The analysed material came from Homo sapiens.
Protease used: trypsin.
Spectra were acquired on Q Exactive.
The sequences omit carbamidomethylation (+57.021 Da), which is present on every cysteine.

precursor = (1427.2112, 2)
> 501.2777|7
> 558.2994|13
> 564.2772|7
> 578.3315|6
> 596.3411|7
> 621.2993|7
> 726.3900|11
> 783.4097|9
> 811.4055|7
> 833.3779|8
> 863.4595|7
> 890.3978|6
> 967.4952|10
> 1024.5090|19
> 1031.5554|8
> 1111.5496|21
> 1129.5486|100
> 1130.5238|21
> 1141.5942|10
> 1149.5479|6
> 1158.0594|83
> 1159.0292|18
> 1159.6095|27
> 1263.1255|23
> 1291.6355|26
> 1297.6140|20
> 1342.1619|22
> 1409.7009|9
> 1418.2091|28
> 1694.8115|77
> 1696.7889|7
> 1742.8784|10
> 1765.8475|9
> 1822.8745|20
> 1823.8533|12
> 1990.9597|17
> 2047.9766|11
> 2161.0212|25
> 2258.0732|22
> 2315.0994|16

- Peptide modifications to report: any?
  Yes. What should be reported: oxidation on P9.

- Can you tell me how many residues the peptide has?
  A total of 33 residues.

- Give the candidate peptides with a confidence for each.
  * GLTGPIGPP(+15.99)GPAGAPGDKGESGPSGPAGPTGAR (0.90)

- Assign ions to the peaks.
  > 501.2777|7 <y5>
> 558.2994|13 <y6>
> 564.2772|7 <none>
> 578.3315|6 <b7-H2O>
> 596.3411|7 <b7>
> 621.2993|7 <none>
> 726.3900|11 <y8>
> 783.4097|9 <y9>
> 811.4055|7 <none>
> 833.3779|8 <none>
> 863.4595|7 <b10>
> 890.3978|6 <none>
> 967.4952|10 <y11>
> 1024.5090|19 <y12>
> 1031.5554|8 <b12>
> 1111.5496|21 <y13>
> 1129.5486|100 <y26++>
> 1130.5238|21 <none>
> 1141.5942|10 <b14-H2O>
> 1149.5479|6 <y27-NH3++>
> 1158.0594|83 <y27++>
> 1159.0292|18 <none>
> 1159.6095|27 <b14>
> 1263.1255|23 <y29++>
> 1291.6355|26 <y30++>
> 1297.6140|20 <y15>
> 1342.1619|22 <y31++>
> 1409.7009|9 <none>
> 1418.2091|28 <parent-H2O++>
> 1694.8115|77 <y19>
> 1696.7889|7 <none>
> 1742.8784|10 <b20>
> 1765.8475|9 <y20>
> 1822.8745|20 <y21>
> 1823.8533|12 <none>
> 1990.9597|17 <y23>
> 2047.9766|11 <y24>
> 2161.0212|25 <y25>
> 2258.0732|22 <y26>
> 2315.0994|16 <y27>

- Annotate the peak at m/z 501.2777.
  Identity of m/z 501.2777: y5 - the last 5 residues (PTGAR), charge 1+.

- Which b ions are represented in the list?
  b7, b10, b12, b14 and b20.

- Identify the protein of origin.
  Collagen alpha-1(I) chain (COL1A1, P02452), residues 764 to 796.

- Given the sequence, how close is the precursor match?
  Error +0.9 ppm vs. calculated m/z 1427.2099.